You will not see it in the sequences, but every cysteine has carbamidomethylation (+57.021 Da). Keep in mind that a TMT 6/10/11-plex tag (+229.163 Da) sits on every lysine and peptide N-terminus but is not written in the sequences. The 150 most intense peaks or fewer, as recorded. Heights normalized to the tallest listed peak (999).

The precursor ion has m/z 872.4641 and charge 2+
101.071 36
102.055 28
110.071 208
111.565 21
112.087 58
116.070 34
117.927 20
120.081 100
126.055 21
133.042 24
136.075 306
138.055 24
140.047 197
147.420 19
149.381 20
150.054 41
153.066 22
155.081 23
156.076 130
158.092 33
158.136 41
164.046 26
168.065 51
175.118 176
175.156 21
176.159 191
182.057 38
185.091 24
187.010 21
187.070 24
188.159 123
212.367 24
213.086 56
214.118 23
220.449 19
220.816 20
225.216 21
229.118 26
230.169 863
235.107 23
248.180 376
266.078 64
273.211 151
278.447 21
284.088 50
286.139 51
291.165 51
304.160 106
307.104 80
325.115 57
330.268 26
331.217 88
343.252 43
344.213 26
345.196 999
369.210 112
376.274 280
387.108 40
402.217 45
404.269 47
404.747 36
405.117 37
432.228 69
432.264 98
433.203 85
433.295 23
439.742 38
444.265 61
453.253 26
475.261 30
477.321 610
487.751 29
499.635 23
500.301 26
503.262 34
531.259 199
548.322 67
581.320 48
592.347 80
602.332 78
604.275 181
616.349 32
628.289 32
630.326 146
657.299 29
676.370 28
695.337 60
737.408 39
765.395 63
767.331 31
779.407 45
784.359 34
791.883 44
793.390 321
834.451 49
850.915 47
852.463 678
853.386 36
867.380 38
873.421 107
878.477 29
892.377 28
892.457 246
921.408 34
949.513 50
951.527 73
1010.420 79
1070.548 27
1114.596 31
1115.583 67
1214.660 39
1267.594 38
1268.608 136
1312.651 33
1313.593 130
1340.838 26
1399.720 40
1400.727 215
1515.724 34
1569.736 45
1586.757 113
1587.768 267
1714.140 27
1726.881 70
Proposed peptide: N(+0.98)GEVYVPYDTK
Est. probability: 99%
Mods: deamidation on N1 | Elemental formula: C74[13C]8H124N14[15N]2O25 | Calculated monoisotopic mass: 1742.9133 Da | Mass error: +0.2 ppm | Explained intensity: 46% | Bond coverage: 9 of 10 | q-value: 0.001 | From protein: Transglutaminase-like domain-containing protein (NEMVEDRAFT_v1g97278, A7RXW8) | Location: 365-375 | Protein's organism: Nematostella vectensis | Residues the ladder does not order: P7-Y8
Marked peaks: b1 = 345.196 | whole tag = 230.169 | y5 = 852.463 | y2 = 477.321 | b5 = 793.390 | immonium Y = 136.075 | y1 = 376.274 | b6 = 892.457 | b3 = 531.259 | b4 = 630.326 | y3 = 592.347 | a4 = 602.332 | y6 = 951.527 | a5 = 765.395 | int. GEV = 286.139 | y5-H2O = 834.451 | b2 = 402.217 | y10 = 1399.720 | b9 = 1267.594 | a3 = 503.262 | y7 = 1114.596 | immonium E = 102.055

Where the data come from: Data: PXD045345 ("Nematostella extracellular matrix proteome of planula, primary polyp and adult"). Source organism: Nematostella vectensis. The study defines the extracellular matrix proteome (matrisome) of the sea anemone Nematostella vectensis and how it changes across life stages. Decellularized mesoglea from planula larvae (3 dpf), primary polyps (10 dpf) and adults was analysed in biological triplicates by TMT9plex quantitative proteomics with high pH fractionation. Experimental condition: material: decellularized mesoglea (extracellular matrix). enzyme=trypsin. Run on Q Exactive.